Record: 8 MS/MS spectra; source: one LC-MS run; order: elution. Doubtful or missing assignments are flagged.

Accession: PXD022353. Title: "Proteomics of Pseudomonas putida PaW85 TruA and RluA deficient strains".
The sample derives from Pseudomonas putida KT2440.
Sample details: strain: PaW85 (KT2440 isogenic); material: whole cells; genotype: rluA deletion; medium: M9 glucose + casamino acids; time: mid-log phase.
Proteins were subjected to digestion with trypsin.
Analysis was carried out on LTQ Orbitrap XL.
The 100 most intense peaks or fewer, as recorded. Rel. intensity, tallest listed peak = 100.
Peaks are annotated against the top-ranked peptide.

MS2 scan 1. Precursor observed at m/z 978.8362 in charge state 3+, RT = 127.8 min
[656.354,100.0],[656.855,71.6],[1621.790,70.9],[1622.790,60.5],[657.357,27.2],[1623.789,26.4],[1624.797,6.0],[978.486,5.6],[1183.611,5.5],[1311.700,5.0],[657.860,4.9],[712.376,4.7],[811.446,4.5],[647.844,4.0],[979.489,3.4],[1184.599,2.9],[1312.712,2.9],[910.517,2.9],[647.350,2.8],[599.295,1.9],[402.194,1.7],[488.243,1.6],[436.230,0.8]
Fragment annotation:
- y4+, 436.23
- y5+, 599.30
- y6+, 712.38
- y7+, 811.45
- y8+, 910.52
- y11+, 1183.61
- y12+, 1311.70
- y12++, 656.35
- y12-H2O++, 647.35
- y12-NH3++, 647.84
- y12++ 13C, 656.86
- y12++ 13C2, 657.36
- y12++ 13C3, 657.86
- y12+ 13C, 1312.71
Candidate sequences:
1) EELADVVGQQN(deam)VSPRKGTDVVLYGFGR | doubtful, 25%
2) EELADVVGQQNVSPRKGTDVVLYGFGR with an M+1 precursor | doubtful, 15%
3) EELADVVGQ(deam)QNVSPRKGTDVVLYGFGR | doubtful, 10%
4) EELADVVGQQ(deam)NVSPRKGTDVVLYGFGR | doubtful, 10%
5) none of these | tentative, 40%
Deamidation and a 13C precursor both add about 1 Da.

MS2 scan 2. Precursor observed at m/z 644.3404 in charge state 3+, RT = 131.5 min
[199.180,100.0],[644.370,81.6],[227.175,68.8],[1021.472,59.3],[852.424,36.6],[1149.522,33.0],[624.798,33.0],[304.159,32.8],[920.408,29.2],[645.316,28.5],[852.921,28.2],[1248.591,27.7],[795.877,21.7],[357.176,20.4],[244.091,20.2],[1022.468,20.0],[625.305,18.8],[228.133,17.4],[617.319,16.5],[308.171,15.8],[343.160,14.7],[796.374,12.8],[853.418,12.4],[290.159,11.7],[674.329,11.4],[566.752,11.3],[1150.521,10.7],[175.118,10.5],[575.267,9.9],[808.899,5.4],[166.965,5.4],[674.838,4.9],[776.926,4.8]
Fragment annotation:
- y1+, 175.12
- y9+, 1021.47
- y10+, 1149.52
- y10++, 575.27
- y11+, 1248.59
- y11++, 624.80
- y12++, 674.33
- y14++, 795.88
- y15++, 852.42
- b2+, 227.18
- y10-NH3++, 566.75
- a2+, 199.18
- internal LN, 228.13
- internal NE, 244.09
- internal NEV, 343.16
- internal LNE, 357.18
- y11++ 13C, 625.31
- y14++ 13C, 796.37
- y15++ 13C, 852.92
- y15++ 13C2, 853.42
- y9+ 13C, 1022.47
- y10+ 13C, 1150.52
Candidate sequences:
1) ILLNEVVQGGDMTEKQR with an M+1 precursor | leaning, 70%
2) ILLNEVVQAGDMTDKQR with an M+1 precursor | doubtful, 20%
More than one sequence is compatible with the scan.

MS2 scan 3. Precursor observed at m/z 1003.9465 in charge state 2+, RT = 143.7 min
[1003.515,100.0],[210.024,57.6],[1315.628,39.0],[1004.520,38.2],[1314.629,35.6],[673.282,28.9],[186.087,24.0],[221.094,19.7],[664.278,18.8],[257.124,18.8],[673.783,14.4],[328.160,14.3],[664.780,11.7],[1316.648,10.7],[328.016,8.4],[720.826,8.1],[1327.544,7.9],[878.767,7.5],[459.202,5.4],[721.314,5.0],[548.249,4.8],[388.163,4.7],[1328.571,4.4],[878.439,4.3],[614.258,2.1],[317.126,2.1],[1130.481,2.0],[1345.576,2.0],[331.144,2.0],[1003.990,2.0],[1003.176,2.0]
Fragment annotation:
- y2+, 221.09
- y6+, 548.25
- b5+, 614.26
- b10+, 1130.48
- b12+, 1345.58
- y3-H2O+, 331.14
- y4-H2O+, 388.16
- b12-H2O+, 1327.54
Candidate sequences:
1) SPWENSATEQNTIAAGQMA with an M+1 precursor | fairly confident, 90%
Modifications: none | Cleavages seen: 5 of 18 | Protein: Uncharacterized protein (PP_1795, Q88LY1) | Protein positions: 277-295 | Residues the ladder does not order: S1-N5, S6-Q10, N11-T12, A14-Q17, M18-A19

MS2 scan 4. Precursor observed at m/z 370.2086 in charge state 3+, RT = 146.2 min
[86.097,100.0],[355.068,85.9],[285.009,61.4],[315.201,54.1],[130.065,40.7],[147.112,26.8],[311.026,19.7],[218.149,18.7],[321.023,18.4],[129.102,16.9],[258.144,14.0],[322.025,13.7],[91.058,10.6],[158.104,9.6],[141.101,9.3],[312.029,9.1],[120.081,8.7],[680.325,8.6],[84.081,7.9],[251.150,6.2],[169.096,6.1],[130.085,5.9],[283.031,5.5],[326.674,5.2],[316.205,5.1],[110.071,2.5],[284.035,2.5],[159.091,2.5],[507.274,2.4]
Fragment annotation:
- y1+, 147.11
- y2+, 218.15
- y3+, 315.20
- y3++, 158.10
- b2+, 251.15
- b5+, 680.33
- y1-H2O+, 129.10
- y1-NH3+, 130.09
- internal PA-CO, 141.10
- internal PA, 169.10
- immonium K-NH3, 84.08
- immonium L/I, 86.10
- immonium H, 110.07
- immonium W, 159.09
- y3+ 13C, 316.21
Candidate sequences:
1) LHGWWLPAK with an M+1 precursor | confident, 99%
Modifications: none | Cleavages seen: 5 of 8 | Protein: Lipoprotein (PP_1500, Q88MR9) | Protein positions: 62-70 | Residues the ladder does not order: L1-H2, G3-W5

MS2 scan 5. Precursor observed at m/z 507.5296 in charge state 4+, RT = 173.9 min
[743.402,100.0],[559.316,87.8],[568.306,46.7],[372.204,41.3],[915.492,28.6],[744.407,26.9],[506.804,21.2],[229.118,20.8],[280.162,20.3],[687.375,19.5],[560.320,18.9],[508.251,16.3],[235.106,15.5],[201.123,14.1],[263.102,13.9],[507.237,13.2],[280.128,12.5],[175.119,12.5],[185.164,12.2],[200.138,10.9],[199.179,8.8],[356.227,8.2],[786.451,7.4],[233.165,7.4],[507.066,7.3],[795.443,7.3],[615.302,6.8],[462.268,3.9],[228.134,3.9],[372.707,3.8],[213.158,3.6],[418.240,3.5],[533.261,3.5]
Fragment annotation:
- y3+, 418.24
- y4+, 533.26
- y6+, 743.40
- y6++, 372.20
- b3+, 356.23
- b5+, 568.31
- b7+, 795.44
- internal NL-CO, 200.14
- internal DL-CO, 201.12
- internal NL, 228.13
- internal DL, 229.12
- internal DF-CO, 235.11
- internal DF, 263.10
- y6++ 13C, 372.71
- y6+ 13C, 744.41
Candidate sequences:
1) KNLPDLNIDFIPLDDRK with an M+1 precursor | fairly confident, 85%
2) none of these | doubtful, 15%
Modifications: none | Cleavages seen: 6 of 16 | Protein: DNA polymerase III subunit alpha (dnaEA, Q88MG5) | Protein positions: 581-597 | Residues the ladder does not order: K1-L3, P4-D5, L6-N7, I8-I11, P12-L13, D15-K17

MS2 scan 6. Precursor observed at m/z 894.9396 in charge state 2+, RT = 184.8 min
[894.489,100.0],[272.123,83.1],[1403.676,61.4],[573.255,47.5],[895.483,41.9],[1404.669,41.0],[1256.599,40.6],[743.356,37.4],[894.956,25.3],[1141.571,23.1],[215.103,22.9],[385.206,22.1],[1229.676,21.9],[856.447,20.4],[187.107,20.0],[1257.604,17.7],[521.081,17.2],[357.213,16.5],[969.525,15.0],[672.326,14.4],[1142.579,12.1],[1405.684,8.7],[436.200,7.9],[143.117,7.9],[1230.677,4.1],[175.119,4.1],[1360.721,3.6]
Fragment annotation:
- y1+, 175.12
- y3+, 436.20
- y4+, 573.26
- y5+, 672.33
- y6+, 743.36
- y7+, 856.45
- y8+, 969.53
- y10+, 1141.57
- y11+, 1256.60
- y12+, 1403.68
- b2+, 215.10
- b3+, 272.12
- b4+, 385.21
- a2+, 187.11
- a4+, 357.21
- y10+ 13C, 1142.58
- y11+ 13C, 1257.60
- y12+ 13C, 1404.67
Candidate sequences:
1) DVGIFDGDLLAVHTC(cam)R with an M+1 precursor | confident, 99%
Modifications: carbamidomethylation on C15 | Cleavages seen: 12 of 15 | Protein: LexA repressor 1 (lexA1, P0A153) | Protein positions: 126-141 | Residues the ladder does not order: D1-V2, G7-D8, T14-C15

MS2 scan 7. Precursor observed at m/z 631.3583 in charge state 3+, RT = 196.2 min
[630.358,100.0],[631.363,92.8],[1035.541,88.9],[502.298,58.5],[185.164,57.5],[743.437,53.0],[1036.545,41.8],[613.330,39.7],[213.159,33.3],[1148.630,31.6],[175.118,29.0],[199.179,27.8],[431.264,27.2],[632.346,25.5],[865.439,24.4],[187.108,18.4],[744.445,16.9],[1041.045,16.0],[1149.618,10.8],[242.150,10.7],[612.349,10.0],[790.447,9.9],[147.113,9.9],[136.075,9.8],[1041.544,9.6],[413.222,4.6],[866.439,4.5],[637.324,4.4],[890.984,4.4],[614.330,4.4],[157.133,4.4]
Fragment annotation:
- y1+, 147.11
- y5+, 431.26
- y6+, 502.30
- y8+, 743.44
- b6+, 637.32
- b8+, 865.44
- b10+, 1035.54
- b11+, 1148.63
- y7-NH3+, 613.33
- a2+, 187.11
- internal LQ, 242.15
- y7-NH3+ 13C, 614.33
- y8+ 13C, 744.45
- b8+ 13C, 866.44
- b10+ 13C, 1036.55
Candidate sequences:
1) DVALHTLDLGLLQAGAGVK with an M+1 precursor | fairly confident, 90%
Modifications: none | Cleavages seen: 7 of 18 | Protein: Protein ClpV1 (clpV, Q88IA4) | Protein positions: 269-287 | Residues the ladder does not order: D1-T6, L7-D8, L9-G10, L12-Q13, G15-V18

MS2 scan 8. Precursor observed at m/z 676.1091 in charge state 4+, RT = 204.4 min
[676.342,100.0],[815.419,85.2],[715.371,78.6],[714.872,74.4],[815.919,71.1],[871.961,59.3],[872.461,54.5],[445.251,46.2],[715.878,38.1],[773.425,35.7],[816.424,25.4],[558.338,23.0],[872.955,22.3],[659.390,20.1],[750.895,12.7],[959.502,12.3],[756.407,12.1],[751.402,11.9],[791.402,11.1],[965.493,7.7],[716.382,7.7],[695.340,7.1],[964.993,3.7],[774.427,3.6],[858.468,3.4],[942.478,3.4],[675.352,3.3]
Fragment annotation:
- y4+, 445.25
- y5+, 558.34
- y7+, 773.43
- y8+, 959.50
- b7+, 791.40
- b13++, 715.37
- b14++, 750.90
- b15++, 815.42
- b16++, 871.96
- b17++, 964.99
- y7-NH3+, 756.41
- y8-NH3+, 942.48
- b13++ 13C, 715.88
- b13++ 13C2, 716.38
- b14++ 13C, 751.40
- y7+ 13C, 774.43
- b15++ 13C, 815.92
- b15++ 13C2, 816.42
- b16++ 13C, 872.46
- b17++ 13C, 965.49
Candidate sequences:
1) RALTYAN(deam)GRPSLQAELWNTIAQAR | fairly confident, 85%
2) none of these | doubtful, 15%
Modifications: deamidation on N7 | Cleavages seen: 8 of 23 | Protein: Uncharacterized protein (PP_4682, Q88DY6) | Protein positions: 223-246 | Residues the ladder does not order: R1-N7, G8-Q13, N18-T19, A21-R24